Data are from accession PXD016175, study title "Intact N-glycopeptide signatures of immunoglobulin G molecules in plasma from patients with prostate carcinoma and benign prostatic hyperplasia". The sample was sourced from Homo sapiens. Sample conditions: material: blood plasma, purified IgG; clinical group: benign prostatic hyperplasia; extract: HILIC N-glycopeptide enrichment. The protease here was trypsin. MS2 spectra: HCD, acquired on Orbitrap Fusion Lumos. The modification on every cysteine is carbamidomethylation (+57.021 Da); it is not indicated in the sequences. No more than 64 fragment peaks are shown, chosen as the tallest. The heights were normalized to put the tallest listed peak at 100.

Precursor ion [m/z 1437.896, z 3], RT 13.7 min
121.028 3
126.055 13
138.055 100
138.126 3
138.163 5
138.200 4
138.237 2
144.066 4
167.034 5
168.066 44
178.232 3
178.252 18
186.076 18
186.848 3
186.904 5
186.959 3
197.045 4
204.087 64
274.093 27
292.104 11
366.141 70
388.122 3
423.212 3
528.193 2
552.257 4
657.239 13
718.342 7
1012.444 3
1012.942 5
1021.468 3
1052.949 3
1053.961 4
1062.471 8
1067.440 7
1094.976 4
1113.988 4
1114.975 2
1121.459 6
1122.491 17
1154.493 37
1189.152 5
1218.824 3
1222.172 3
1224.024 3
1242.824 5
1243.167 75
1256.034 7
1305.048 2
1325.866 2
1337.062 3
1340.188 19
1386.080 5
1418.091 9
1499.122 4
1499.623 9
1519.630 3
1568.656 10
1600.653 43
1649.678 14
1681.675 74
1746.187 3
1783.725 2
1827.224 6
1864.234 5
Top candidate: no peptide assigned
Measured neutral mass: 4310.666 Da